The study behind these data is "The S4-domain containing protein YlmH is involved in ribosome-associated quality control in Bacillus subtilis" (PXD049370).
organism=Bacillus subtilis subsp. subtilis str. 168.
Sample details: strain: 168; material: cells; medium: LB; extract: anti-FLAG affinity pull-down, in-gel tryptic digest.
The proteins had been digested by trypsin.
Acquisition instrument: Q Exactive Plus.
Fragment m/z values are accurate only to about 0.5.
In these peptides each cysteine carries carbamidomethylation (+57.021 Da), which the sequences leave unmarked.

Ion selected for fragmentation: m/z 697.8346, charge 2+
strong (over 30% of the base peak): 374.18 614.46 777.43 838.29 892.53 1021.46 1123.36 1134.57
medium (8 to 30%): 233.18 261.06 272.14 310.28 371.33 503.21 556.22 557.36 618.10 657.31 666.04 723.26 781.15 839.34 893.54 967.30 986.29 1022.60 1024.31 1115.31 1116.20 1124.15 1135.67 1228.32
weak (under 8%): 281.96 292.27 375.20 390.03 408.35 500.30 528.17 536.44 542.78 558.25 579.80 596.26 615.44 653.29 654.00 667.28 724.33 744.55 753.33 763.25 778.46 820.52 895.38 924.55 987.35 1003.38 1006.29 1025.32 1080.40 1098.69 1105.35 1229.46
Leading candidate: M(ox)IIEDYGGEVPR
Confidence: very high, 99%
Runners-up: none found
Modifications: oxidation on M1; Molecular formula: C60H95N15O21S; Precursor error: -0.1 ppm; Share of listed intensity explained: 74%; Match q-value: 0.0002; From protein: Endonuclease III (nth, P39788); Taxon: Bacillus subtilis; Observed mass: 1393.655 Da; Order not shown by the fragments: M1-I2, P11-R12
Assigned peaks: 1021.46 -> y9 | 1134.57 -> y10 | 614.46 -> y6 | 892.53 -> y8 | 838.29 -> b7 | 374.18 -> b3 | 1123.36 -> b10 | 777.43 -> y7 | 272.14 -> y2 | 371.33 -> y3 | 557.36 -> y5 | 1024.31 -> b9 | 261.06 -> b2 | 1135.67 -> y10 iso1 | 781.15 -> b6 | 893.54 -> y8 iso1 | 233.18 -> a2 | 1022.60 -> y9 iso1 | 618.10 -> b5 | 839.34 -> b7 iso1 | 503.21 -> b4 | 1003.38 -> y9-H2O | 1105.35 -> b10-H2O | 1006.29 -> b9-H2O | 615.44 -> y6 iso1 | 375.20 -> b3 iso1 | 596.26 -> y6-H2O | 1025.32 -> b9 iso1 | 500.30 -> y4 | 778.46 -> y7 iso1 | 763.25 -> b6-H2O | 558.25 -> y5 iso1 | 753.33 -> a6 | 895.38 -> b8 | 820.52 -> b7-H2O